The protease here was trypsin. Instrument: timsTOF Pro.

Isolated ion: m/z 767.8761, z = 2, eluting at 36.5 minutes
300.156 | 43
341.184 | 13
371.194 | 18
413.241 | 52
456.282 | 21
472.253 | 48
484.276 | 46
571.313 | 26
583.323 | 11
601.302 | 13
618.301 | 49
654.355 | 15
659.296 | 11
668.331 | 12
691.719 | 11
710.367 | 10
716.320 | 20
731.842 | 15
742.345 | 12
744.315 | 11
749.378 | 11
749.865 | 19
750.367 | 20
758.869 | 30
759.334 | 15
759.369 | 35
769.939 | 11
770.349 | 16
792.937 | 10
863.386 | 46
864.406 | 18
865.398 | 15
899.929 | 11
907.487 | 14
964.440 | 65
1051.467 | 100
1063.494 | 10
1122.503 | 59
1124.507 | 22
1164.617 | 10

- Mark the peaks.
  472.253 [y_4], 601.302 [y_5], 716.320 [y_6], 863.386 [y_7], 964.440 [y_8], 1051.467 [y_9], 1122.503 [y_10], 618.301 [y_11 2+], 300.156 [b_3], 413.241 [b_4], 484.276 [b_5], 571.313 [b_6], 1063.494 [b_10], 654.355 [b_7-H2O], 456.282 [a_5], 758.869 [precursor-H2O 2+], 759.369 [precursor-NH3 2+]

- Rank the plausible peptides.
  {"AEVIASTFDEPAER": 0.99}

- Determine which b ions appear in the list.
  b3, b4, b5, b6 and b10.